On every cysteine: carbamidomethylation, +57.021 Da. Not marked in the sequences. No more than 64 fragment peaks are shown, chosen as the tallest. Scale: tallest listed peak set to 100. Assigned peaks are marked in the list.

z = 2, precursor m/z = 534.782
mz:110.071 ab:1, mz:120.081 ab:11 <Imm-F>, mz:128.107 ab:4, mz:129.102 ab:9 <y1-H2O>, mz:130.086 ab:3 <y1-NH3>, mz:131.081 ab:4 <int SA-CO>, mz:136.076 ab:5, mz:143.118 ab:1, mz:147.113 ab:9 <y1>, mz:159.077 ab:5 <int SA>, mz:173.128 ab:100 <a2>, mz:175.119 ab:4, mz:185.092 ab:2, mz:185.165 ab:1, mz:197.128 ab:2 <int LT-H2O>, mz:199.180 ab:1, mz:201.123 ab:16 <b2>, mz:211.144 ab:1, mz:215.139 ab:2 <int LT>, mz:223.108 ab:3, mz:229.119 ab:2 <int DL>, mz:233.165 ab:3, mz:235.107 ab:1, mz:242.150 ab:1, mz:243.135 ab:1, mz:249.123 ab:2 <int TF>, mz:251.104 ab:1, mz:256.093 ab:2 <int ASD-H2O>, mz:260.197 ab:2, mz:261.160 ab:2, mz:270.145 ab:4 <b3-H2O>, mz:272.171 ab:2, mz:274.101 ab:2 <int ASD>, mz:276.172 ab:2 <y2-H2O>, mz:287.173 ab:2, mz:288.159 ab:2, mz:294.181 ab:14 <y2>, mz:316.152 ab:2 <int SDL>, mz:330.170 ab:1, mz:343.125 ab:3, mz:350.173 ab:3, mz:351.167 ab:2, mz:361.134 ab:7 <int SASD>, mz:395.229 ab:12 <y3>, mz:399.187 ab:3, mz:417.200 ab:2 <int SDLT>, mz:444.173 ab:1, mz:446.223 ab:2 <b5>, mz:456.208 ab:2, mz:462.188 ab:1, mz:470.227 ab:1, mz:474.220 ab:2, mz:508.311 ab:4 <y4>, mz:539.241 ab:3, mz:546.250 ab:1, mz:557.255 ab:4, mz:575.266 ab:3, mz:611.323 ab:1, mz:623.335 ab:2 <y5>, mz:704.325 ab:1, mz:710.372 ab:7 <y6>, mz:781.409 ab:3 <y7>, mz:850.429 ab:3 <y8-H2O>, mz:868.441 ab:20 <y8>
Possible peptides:
* SISASDLTFK [confident]
Modifications: none
Matched intensity: 77%
Bond coverage: 8 of 9
Measured neutral mass: 1067.549 Da

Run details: Recorded for this sample: run type: standard. Fragmentation method: HCD. These are synthetic peptides, not a digest.